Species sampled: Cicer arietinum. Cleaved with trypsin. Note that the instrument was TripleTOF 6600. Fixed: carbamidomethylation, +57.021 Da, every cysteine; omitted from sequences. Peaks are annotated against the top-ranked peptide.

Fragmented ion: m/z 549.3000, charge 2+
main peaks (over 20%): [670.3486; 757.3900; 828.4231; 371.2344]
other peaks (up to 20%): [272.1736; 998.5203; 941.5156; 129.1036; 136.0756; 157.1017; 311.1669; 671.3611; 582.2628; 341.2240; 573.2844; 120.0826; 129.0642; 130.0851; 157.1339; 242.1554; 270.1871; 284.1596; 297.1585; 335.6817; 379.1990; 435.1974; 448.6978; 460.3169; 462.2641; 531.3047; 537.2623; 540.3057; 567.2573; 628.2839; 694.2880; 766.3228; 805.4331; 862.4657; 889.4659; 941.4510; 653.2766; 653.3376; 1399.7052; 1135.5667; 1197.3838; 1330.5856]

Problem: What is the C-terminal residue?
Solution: R (arginine).

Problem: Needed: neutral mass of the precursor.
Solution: That works out to 1096.585 Da: (m/z − 1.00728) × 2.

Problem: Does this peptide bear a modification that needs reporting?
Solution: No, none to report.

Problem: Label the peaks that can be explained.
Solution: 129.1036 [a2]; 270.1871 [b3]; 272.1736 [y2]; 335.6817 [y6²⁺]; 341.2240 [b4]; 371.2344 [y3]; 379.1990 [y7²⁺]; 540.3057 [parent-H2O²⁺]; 653.3376 [y6-NH3]; 670.3486 [y6]; 757.3900 [y7]; 828.4231 [y8]; 941.5156 [y9]; 998.5203 [y10]

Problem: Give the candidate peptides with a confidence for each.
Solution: VGLASPSDVPR [near certain]

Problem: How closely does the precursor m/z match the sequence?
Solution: From the calculated m/z, 549.3011, an error of -2.0 ppm follows.

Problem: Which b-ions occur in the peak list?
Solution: b3 and b4.

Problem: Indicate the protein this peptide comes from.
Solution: B-box zinc finger protein 18-like (LOC101495732, A0A1S3EGA1), residues 45 to 55.

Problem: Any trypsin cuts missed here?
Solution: Missed sites: 0.